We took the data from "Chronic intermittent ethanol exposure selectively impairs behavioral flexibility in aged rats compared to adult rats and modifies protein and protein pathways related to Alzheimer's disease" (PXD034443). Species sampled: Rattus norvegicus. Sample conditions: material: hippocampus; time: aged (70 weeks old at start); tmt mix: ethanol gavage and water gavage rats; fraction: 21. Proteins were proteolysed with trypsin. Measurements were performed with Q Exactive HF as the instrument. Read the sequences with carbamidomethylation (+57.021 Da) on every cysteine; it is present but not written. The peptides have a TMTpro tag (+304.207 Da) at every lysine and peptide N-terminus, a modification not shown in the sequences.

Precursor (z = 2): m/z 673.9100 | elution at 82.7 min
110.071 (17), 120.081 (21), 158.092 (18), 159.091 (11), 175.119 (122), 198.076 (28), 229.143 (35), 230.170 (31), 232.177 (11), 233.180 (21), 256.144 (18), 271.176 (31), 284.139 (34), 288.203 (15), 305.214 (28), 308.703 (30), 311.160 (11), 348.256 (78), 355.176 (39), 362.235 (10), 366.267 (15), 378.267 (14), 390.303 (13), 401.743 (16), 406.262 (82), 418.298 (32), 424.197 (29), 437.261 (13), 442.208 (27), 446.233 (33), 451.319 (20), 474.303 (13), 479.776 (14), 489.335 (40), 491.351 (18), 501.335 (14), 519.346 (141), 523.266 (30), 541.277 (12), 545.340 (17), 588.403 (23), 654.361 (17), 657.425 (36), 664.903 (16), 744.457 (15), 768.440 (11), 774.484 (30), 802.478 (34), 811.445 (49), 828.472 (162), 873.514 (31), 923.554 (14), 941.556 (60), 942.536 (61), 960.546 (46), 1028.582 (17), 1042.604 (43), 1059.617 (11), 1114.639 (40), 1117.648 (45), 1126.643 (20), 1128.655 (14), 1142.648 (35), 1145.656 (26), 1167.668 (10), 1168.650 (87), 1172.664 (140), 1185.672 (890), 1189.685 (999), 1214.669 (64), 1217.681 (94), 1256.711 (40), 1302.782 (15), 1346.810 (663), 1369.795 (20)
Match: TLPWASVLR (99%)
Mods: only the fixed ones | Mass error: +0.9 ppm | Intensity explained: 36% | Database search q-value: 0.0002 | Source protein: TBC1 domain family, member 10b (Predicted) (Tbc1d10b, A6I9M3) | Taxon: Rattus norvegicus | Neutral mass: 1345.805 Da | Stretches of unproven order: P3-W4
Peaks accounted for:
158.092 y1-NH3+
159.091 imm. W
175.119 y1+
229.143 y4-NH3++
271.176 y2-NH3+
288.203 y2+
305.214 intact tag
355.176 PWA internal
378.267 a1+
406.262 b1+
442.208 PWAS internal
474.303 y4+
491.351 a2+
501.335 b2-H2O+
519.346 b2+
541.277 PWASV internal
545.340 y5+
588.403 a3+
654.361 PWASVL internal
664.903 precursor-H2O++
774.484 a4+
802.478 b4+
811.445 y7-NH3+
828.472 y7+
873.514 b5+
923.554 y8-H2O+
941.556 y8+
942.536 b6-H2O+
960.546 b6+
1059.617 b7+
1346.810 precursor+